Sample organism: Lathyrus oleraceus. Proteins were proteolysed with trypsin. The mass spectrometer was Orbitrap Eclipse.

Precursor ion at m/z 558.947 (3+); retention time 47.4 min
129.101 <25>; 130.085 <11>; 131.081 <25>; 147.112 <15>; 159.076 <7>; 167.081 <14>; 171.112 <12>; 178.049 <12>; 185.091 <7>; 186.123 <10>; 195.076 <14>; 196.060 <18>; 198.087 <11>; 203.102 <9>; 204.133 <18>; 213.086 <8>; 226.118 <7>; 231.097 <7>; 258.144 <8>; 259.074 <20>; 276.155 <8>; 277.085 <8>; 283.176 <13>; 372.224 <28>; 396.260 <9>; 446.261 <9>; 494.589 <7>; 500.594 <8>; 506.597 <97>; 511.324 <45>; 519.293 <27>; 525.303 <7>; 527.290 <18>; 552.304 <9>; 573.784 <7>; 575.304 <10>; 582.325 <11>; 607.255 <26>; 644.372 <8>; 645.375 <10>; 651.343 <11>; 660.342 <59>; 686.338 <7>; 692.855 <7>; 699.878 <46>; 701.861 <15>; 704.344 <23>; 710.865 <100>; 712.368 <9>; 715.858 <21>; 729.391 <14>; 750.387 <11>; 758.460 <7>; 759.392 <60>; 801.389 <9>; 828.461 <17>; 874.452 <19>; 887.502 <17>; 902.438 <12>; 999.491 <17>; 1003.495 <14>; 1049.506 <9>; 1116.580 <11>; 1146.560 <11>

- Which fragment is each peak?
  147.112 y1, 276.155 y2, 446.261 y4, 575.304 y5, 704.344 y6, 874.452 y8, 1003.495 y9, 1116.580 y10, 651.343 y12++, 699.878 y13++, 277.085 b2, 801.389 b7, 129.101 y1-H2O, 130.085 y1-NH3, 258.144 y2-H2O, 686.338 y6-H2O, 213.086 b2-CH4SO, 259.074 b2-H2O

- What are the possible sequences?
  EM[Oxidation]PGKLEGIEEGIEK (confidence 0.99)

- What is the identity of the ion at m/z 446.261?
  The signal at m/z 446.261 corresponds to y4, namely the last 4 residues (GIEK), charge 1+.